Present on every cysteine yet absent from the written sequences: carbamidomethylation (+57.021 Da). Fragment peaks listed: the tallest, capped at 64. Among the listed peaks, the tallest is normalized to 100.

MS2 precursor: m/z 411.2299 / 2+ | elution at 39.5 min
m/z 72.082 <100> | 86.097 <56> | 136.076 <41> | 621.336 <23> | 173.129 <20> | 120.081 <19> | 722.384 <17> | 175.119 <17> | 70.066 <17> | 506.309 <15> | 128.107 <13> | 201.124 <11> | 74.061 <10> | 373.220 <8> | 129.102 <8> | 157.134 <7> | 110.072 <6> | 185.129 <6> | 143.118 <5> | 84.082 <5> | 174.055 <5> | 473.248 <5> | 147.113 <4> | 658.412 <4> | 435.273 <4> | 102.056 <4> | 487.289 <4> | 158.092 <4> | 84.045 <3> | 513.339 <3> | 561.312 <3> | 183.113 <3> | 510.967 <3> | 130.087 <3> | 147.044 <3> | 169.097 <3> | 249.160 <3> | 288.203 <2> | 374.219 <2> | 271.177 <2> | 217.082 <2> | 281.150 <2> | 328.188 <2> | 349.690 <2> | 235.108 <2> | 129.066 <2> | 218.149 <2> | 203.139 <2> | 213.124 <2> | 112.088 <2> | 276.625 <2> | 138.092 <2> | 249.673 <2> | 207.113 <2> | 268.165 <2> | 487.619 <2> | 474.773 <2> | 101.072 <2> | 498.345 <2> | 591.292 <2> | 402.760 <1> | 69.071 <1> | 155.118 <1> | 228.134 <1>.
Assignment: VTDAFLR
Confidence: secure
Mods: none; Elemental formula: C37H60N10O11; Explained intensity: 59%; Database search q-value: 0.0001; Protein: Vitamin B12-dependent ribonucleotide reductase (Pden_1384, A1B1U1); Taxon: Paracoccus denitrificans; Observed mass: 820.445 Da
Peak assignments: 72.08 -> immonium V, 74.06 -> immonium T, 86.10 -> immonium L/I, 112.09 -> immonium R-NH3, 120.08 -> immonium F, 158.09 -> y1-NH3, 173.13 -> a2, 175.12 -> y1, 183.11 -> b2-H2O, 201.12 -> b2, 217.08 -> TD internal, 271.18 -> y2-NH3, 288.20 -> y2, 435.27 -> y3, 506.31 -> y4, 621.34 -> y5, 722.38 -> y6

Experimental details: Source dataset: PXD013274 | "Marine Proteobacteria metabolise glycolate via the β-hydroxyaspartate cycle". Sample: Paracoccus denitrificans PD1222. Experimental condition: strain: PD1222; material: cells; time: mid-exponential phase; extract: SDS lysate, tryptic peptides (SP3). Digested with trypsin. Mass spectrometer: Q Exactive.